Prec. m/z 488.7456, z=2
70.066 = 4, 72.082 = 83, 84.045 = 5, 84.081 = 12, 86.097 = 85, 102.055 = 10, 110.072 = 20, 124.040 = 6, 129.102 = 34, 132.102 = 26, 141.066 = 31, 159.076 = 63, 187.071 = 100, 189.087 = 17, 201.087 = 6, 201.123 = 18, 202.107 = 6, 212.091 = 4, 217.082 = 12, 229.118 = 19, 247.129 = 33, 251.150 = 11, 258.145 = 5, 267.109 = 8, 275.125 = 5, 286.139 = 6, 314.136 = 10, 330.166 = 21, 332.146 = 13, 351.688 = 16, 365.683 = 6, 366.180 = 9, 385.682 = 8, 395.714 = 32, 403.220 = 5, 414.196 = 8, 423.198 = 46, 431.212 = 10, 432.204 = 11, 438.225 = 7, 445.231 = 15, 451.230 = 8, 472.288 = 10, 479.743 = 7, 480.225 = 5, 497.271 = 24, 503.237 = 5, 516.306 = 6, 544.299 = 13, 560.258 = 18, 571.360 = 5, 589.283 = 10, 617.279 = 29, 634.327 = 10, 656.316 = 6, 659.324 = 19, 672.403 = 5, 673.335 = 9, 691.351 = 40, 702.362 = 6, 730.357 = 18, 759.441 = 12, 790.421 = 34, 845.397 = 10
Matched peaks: imm. V (72.082), imm. E-18 (84.045), imm. L/I (86.097), imm. E (102.055), imm. H (110.072), y1 (132.102), a2 (159.076), b2 (187.071), y2-18 (229.118), y2 (247.129), HI internal (251.150), a3 (258.145), HH internal (275.125), b3 (286.139), GHH internal (332.146), b7^2+ (365.683), y7^2+ (395.714), b8-18^2+ (414.196), b8^2+ (423.198), VGHH internal (431.212), GHHI internal (445.231), y8-18^2+ (451.230), prec-18^2+ (479.743), b5 (480.225), y4 (497.271), HHID internal (503.237), a6 (589.283), b6 (617.279), y5 (634.327), y6-18 (673.335), y6 (691.351), b7 (730.357), y7 (790.421), b8 (845.397)
Possible identities:
1. GEVGHHIDL - 99%
Mods: none
Molecular formula: C42H65N13O14
Calculated monoisotopic mass: 975.4774 Da
Mass error: -0.8 ppm
Backbone bonds with an ion: 7 of 8
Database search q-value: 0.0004
Protein: Cullin-associated NEDD8-dissociated protein 1 (CAND1, Q86VP6)
Organism: Homo sapiens
Order not shown by the fragments: G1-E2

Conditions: Sampled organism(s): Homo sapiens. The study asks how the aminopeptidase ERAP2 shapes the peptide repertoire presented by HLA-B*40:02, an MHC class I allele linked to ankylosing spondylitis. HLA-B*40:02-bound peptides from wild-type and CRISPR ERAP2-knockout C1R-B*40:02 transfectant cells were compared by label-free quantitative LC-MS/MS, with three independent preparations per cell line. Recorded for this sample: strain: HMy2.C1R transfected with HLA-B*40:02; material: B lymphoblastoid cells; extract: HLA class I-bound peptides (W6/32 immunoaffinity, acid elution). The workflow contained no protease digestion step. Fragment spectra were generated by HCD and measured on Q Exactive.